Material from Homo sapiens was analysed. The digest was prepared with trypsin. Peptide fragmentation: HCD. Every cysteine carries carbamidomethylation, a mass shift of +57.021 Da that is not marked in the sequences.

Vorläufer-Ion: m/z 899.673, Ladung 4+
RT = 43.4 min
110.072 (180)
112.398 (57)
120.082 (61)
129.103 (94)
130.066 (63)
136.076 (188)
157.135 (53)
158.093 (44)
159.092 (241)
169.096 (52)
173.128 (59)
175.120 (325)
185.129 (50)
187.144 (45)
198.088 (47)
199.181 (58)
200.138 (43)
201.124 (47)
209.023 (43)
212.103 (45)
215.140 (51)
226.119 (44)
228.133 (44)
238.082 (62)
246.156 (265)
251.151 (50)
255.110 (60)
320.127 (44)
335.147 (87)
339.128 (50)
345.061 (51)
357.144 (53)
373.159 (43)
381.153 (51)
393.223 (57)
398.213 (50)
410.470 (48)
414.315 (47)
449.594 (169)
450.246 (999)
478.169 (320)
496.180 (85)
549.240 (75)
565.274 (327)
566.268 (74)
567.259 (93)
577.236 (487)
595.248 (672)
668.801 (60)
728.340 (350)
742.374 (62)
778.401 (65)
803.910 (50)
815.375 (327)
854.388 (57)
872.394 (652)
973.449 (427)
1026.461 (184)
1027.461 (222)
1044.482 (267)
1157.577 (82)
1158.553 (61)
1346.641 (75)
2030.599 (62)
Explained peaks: 175.12: y1 +R | 246.16: y2 +A | 393.22: y3 +F | 450.25: y4 +G | 565.27: y5 +D | 728.34: y6 +Y | 815.38: y7 +S | 872.39: y8 +G | 973.45: y9 +T | 1044.48: y10 +A | 1157.58: y11 +L | 381.15: b4 | 496.18: b5 +D | 595.25: b6 +V | 158.09: y1-NH3 | 854.39: y8-H2O | 1026.46: y10-H2O | 1027.46: y10-NH3 | 478.17: b5-H2O | 577.24: b6-H2O | 157.14: internal LA-CO | 173.13: internal VT-CO | 185.13: internal LA | 187.14: internal TL-CO | 201.12: internal VT | 215.14: internal TL | 320.13: internal DGF | 110.07: H immonium | 120.08: F immonium | 136.08: Y immonium | 159.09: W immonium
Putative peptide: EGGHDVPSNKDVTSLDWNTNGTLLATGSYDGFAR selected as M+1
ID confidence: 30%
Could also be: EGGHDVPSNKDVTSLDWNTN[+0.9840]GTLLATGSYDGFAR (25%); EGGHDVPSNKDVTSLDWN[+0.9840]TNGTLLATGSYDGFAR (20%); EGGHDVPSN[+0.9840]KDVTSLDWNTNGTLLATGSYDGFAR (10%)
Protein: F-box-like/WD repeat-containing protein TBL1X (TBL1X, O60907)
Location: 280-313